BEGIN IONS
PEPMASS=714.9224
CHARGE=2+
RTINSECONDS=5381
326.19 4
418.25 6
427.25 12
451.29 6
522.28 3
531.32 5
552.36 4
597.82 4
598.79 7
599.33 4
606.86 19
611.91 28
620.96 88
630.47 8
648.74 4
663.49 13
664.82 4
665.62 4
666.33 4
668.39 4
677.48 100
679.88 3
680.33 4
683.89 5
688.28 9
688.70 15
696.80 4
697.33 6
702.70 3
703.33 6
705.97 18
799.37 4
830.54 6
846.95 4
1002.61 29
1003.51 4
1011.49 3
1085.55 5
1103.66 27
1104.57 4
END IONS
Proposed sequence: [+304.2071]-LLVSLGDTHLG, probability 0.99
Calculated monoisotopic mass: 1427.8309 Da
Mass error: -0.4 ppm
Bonds covered: 8 of 10
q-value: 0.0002
Taxon: Streptomyces formicae
Measured neutral mass: 1427.830 Da
Residues whose order the peaks leave open: S4-L5, G6-D7
Identified fragments:
y3	326.19
y4	427.25
y6	599.33
y8	799.37
y10	1011.49
b1	418.25
b2	531.32
b3	630.47
b5	830.54
b7	1002.61
b8	1103.66
b9++	620.96
b10++	677.48
b8-H2O	1085.55
b9-H2O++	611.91
precursor-H2O++	705.97
b7 iso1	1003.51
b8 iso1	1104.57

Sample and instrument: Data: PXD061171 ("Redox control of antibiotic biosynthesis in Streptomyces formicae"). The origin of the sample is Streptomyces formicae. Conditions of this sample: material: whole-cell biomass; medium: SFM agar; time: 5 days growth. Protein digestion was performed with trypsin. Tandem mass spectra were obtained on Orbitrap Eclipse by means of CID fragmentation. Low-resolution MS/MS; allow 0.5 m/z on fragment masses.